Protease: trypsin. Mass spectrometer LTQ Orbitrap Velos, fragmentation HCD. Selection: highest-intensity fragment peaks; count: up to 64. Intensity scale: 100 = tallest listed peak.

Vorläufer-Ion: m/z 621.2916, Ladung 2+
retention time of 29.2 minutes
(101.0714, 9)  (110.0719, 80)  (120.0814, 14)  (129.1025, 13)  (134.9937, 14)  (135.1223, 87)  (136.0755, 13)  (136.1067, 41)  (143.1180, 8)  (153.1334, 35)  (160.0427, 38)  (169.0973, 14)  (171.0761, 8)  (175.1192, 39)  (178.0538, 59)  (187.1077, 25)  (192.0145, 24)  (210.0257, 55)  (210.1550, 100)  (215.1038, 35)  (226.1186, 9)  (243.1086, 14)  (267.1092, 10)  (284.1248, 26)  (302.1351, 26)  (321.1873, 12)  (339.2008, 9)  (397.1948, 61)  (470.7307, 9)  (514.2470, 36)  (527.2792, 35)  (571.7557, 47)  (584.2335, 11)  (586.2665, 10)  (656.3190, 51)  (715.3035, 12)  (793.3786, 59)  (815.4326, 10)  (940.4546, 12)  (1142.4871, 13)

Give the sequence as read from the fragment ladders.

The neutral mass of the precursor (m/z 621.2916, 2+) is 1240.569 Da.

Reading from the C-terminal end, the y series starts at water plus a proton (19.018):
y1 153.1334: +134.1156 = K(+6.02)
y2 210.1550: +57.0216 = G
y3 339.2008: +129.0458 = E
y5 527.2792: +188.0784 = a gap that fits G + M, or S + T (order open)
y6 656.3190: +129.0398 = E
y7 793.3786: +137.0596 = H
y8 940.4546: +147.0760 = F
Remaining mass between the last y ion and MH+: 301.12 = a gap that fits D + W (order open)

Start at 1.007 (a proton) and follow the b series from the N-terminus:
b2 215.1038: +214.0965 = a gap that fits D + V (order open)
b3 302.1351: +87.0313 = S
b5 586.2665: +284.1314 = a gap that fits F + H (order open)
b6 715.3035: +129.0370 = E

Result: <214.0965>SFHE<188.0784>EGK(+6.02), incomplete where a mass is shown.

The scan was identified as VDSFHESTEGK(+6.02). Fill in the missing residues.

VD weighs 214.095, for the gap of 214.0965.
ST weighs 188.080, for the gap of 188.0784.
Peptide mass: 1240.567 Da (calculated).

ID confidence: near certain
Explained peaks: 153.1334 y1+; 210.1550 y2+; 339.2008 y3+; 527.2792 y5+; 656.3190 y6+; 793.3786 y7+; 397.1948 y7++; 940.4546 y8+; 470.7307 y8++; 514.2470 y9++; 1142.4871 y10+; 571.7557 y10++; 215.1038 b2+; 302.1351 b3+; 586.2665 b5+; 715.3035 b6+; 135.1223 y1-H2O+; 136.1067 y1-NH3+; 321.1873 y3-H2O+; 284.1248 b3-H2O+; 187.1077 a2+; 267.1092 int. HE; 110.0719 immonium H; 120.0814 immonium F